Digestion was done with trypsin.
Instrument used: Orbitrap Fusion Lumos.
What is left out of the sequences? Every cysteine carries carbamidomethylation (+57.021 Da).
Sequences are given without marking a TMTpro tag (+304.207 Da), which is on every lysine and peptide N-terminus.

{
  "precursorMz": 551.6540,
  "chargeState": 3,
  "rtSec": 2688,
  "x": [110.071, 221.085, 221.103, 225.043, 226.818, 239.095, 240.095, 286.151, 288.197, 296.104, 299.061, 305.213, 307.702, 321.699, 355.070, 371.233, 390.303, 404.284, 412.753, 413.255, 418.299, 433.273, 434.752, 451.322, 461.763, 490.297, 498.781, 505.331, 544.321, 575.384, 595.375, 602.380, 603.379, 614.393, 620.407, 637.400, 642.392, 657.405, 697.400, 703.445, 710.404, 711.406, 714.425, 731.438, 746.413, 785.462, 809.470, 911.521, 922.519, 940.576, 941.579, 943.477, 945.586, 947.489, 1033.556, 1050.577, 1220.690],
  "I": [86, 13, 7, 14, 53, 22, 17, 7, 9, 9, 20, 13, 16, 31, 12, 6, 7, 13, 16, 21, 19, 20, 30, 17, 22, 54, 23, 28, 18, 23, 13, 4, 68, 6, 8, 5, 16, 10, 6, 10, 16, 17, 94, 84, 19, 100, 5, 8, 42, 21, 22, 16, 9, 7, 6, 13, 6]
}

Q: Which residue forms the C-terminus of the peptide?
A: R, arginine.

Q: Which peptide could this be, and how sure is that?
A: QGIQHAGLLQQR
Confidence: 0.99

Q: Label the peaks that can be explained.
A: 110.071 (H immonium) | 286.151 (y2-NH3) | 305.213 (whole tag) | 433.273 (b1) | 434.752 (b5++) | 461.763 (y8++) | 490.297 (b2) | 498.781 (b7++) | 544.321 (y4) | 575.384 (a3) | 603.379 (b3) | 657.405 (y5) | 697.400 (y6-NH3) | 703.445 (a4) | 714.425 (y6) | 731.438 (b4) | 785.462 (y7) | 922.519 (y8) | 1033.556 (y9-NH3) | 1050.577 (y9) | 1220.690 (y11)

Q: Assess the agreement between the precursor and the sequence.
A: The calculated m/z comes out at 551.6554, for an error of -2.5 ppm.

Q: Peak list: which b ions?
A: b1, b2, b3, b4, b5 and b7.